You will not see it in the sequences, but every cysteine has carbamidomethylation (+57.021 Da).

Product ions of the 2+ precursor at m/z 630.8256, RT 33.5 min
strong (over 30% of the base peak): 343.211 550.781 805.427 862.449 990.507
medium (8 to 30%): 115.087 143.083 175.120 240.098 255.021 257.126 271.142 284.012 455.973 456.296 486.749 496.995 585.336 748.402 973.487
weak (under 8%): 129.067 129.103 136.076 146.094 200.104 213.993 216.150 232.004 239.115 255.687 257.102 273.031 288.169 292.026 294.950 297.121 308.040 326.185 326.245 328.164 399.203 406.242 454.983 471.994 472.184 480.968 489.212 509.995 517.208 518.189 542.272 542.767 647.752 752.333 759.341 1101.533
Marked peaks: 175.12 y1 +R; 343.21 y3 +PA; 456.30 y4 +I; 585.34 y5 +E; 748.40 y6 +Y; 805.43 y7 +G; 862.45 y8 +G; 990.51 y9 +Q; 143.08 b2 +AA; 271.14 b3 +Q; 399.20 b4 +Q; 326.19 y3-17; 973.49 y9-17; 486.75 y9-18^2; 1101.53 y10-17; 550.78 y10-18^2; 115.09 a2; 200.10 AQ internal; 257.13 QQ internal; 328.16 AQQ internal; 136.08 Y immonium
Possible peptides: {"AAQQGGYEIPAR": 0.99}
Precursor error: +8.6 ppm; Intensity explained: 74%; Bond coverage: 9 of 11; Measured neutral mass: 1259.637 Da; Order taken from the database: P10-A11

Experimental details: Origin (species): Homo sapiens. For these spectra the fragmentation method was HCD.